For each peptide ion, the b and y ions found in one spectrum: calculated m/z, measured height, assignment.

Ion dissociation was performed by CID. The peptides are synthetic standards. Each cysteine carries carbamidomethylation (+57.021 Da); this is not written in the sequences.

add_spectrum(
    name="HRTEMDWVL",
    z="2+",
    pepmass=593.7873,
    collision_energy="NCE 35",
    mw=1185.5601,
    masses=[231.17,294.17,328.15,385.67,395.21,417.25,478.71,524.26,525.26,528.24,532.28,655.30,663.32,770.33,792.36,893.41,956.40,1049.51,1055.47],
    heights=[0.021,0.014,0.003,0.056,0.003,0.014,0.535,0.011,0.003,1.000,0.008,0.021,0.004,0.099,0.001,0.005,0.115,0.004,0.019],
    annotation=["y2","b2","b5++","b6++","b3","y3","b7++","b4","y8++","b8++","y4","b5","y5","b6","y6","y7","b7","y8","b8"]
)

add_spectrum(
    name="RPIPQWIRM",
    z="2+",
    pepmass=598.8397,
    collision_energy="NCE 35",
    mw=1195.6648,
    masses=[254.16,303.17,306.16,367.19,367.25,389.72,415.72,419.24,446.26,464.30,472.26,520.79,524.31,592.36,605.32,733.38,778.44,830.43,891.52,943.52,1040.57,1047.62],
    heights=[0.062,0.005,0.038,0.142,0.142,0.030,0.097,0.016,0.075,0.019,0.030,0.065,1.000,0.111,0.026,0.032,0.191,0.237,0.196,0.073,0.342,0.036],
    annotation=["b2","y4++","y2","y5++","b3","b6++","y6++","y3","b7++","b4","y7++","y8++","b8++","b5","y4","y5","b6","y6","b7","y7","y8","b8"]
)

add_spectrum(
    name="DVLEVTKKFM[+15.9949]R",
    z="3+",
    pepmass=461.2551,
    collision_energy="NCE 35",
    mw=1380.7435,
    masses=[175.12,215.10,235.12,299.16,322.15,328.19,363.21,393.22,413.73,457.23,457.27,463.27,469.22,527.79,530.81,556.30,584.33,597.32,604.32,633.87,657.35,725.41,785.44,826.46,913.54,925.53],
    heights=[0.007,0.128,0.006,0.009,0.004,0.022,0.008,0.001,0.036,0.002,0.002,0.001,0.016,0.171,0.002,0.007,1.000,0.021,0.004,0.003,0.002,0.003,0.001,0.001,0.001,0.001],
    annotation=["y1","b2","y3++","y4++","y2","b3","y5++","b7++","y6++","b4","b8++","y7++","y3","y8++","b9++","b5","y9++","y4","b10++","y10++","b6","y5","b7","y6","b8","y7"]
)

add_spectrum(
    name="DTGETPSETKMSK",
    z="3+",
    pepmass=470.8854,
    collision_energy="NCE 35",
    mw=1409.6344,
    masses=[147.11,183.10,217.08,234.14,247.14,274.10,297.67,365.19,403.15,405.70,493.28,504.19,504.76,569.28,589.26,594.33,601.25,632.77,648.31,688.28,723.37,810.40,817.32,907.46,918.37,1008.50,1046.46,1177.50],
    heights=[0.060,0.016,1.000,0.015,0.019,0.019,0.109,0.044,0.236,0.067,0.103,0.039,0.746,0.605,0.448,0.071,0.072,0.088,0.060,0.026,0.038,0.028,0.012,0.036,0.006,0.001,0.024,0.002],
    annotation=["y1","y3++","b2","y2","y4++","b3","y5++","y3","b4","y7++","y4","b5","y9++","y10++","b11++","y5","b6","b12++","y12++","b7","y6","y7","b8","y8","b9","y9","b10","b11"]
)